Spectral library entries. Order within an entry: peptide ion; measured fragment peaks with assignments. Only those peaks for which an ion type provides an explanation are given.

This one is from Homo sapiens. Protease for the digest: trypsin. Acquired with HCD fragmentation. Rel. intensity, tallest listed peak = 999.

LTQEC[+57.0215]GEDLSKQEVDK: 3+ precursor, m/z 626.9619
101.071 [41] [imm(Q)] 129.102 [114] [y1-H2O] 133.043 [111] [imm(C(cam))] 147.112 [86] [y1] 187.143 [197] [a2] 197.128 [34] [b2-H2O]
215.138 [96] [b2] 262.139 [118] [y2] 618.309 [38] [y5] 624.310 [116] [y11 2+] 704.317 [118] [y12 2+] 759.841 [128] [b13 2+]
768.842 [102] [y13 2+] 769.344 [146] [y13 2+ isotope] 824.361 [219] [y14-NH3 2+] 832.868 [36] [y14 2+] 833.423 [103] [y7] 883.385 [126] [y15 2+]
946.519 [43] [y8] 1028.431 [999] [b9-H2O] 1061.557 [33] [y9] 1247.595 [43] [y11]
Confidence: very high

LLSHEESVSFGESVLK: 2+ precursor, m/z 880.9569
129.103 [431] [y1-H2O] 130.086 [200] [y1-NH3] 147.113 [410] [y1] 197.103 [122] [int. SH-CO] 199.181 [246] [a2] 225.098 [411] [int. SH]
227.175 [106] [b2] 260.196 [585] [y2] 267.109 [134] [int. HE] 354.140 [326] [int. SHE] 423.272 [270] [a4] 433.256 [105] [b4-H2O]
446.299 [520] [y4] 451.266 [345] [b4] 552.316 [79] [a5] 580.312 [538] [b5] 632.361 [266] [y6] 691.336 [83] [b6-H2O]
709.341 [430] [b6] 724.356 [690] [y13 2+] 758.862 [117] [y14-H2O 2+] 767.873 [999] [y14 2+] 778.374 [111] [b7-H2O] 779.429 [269] [y7]
796.388 [232] [b7] 866.465 [528] [y8] 871.960 [116] [precursor-H2O 2+] 872.449 [265] [precursor-NH3 2+] 877.442 [204] [b8-H2O] 895.460 [257] [b8]
965.525 [335] [y9] 982.487 [112] [b9] 1052.567 [535] [y10] 1111.537 [99] [b10-H2O] 1164.585 [111] [y11-NH3] 1181.613 [682] [y11]
1310.656 [777] [y12] 1315.613 [95] [b12] 1483.711 [97] [b14-H2O] 1484.705 [117] [b14-H2O isotope] 1501.724 [96] [b14] 1534.751 [250] [y14]
Confidence: very high

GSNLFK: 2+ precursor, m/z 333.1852
117.067 [415] [a2] 120.082 [408] [imm(F)] 127.051 [76] [b2-H2O] 129.103 [677] [y1-H2O] 130.087 [518] [y1-NH3] 145.062 [314] [b2]
147.114 [700] [y1] 184.073 [27] [int. SN-H2O] 200.140 [350] [int. NL-CO] 202.083 [129] [int. SN] 228.135 [241] [int. NL] 241.094 [139] [b3-H2O]
242.078 [27] [b3-NH3] 259.105 [87] [b3] 261.162 [51] [y4 2+] 276.172 [219] [y2-H2O] 277.154 [29] [y2-NH3] 294.183 [999] [y2]
296.163 [104] [y5-NH3 2+] 324.181 [88] [precursor-H2O 2+] 344.194 [29] [a4] 354.179 [99] [b4-H2O] 372.191 [23] [b4] 375.204 [236] [int. NLF]
407.267 [406] [y3] 504.284 [805] [y4-NH3] 521.311 [751] [y4] 590.334 [59] [y5-H2O] 591.319 [87] [y5-NH3] 608.344 [64] [y5]
Confidence: very high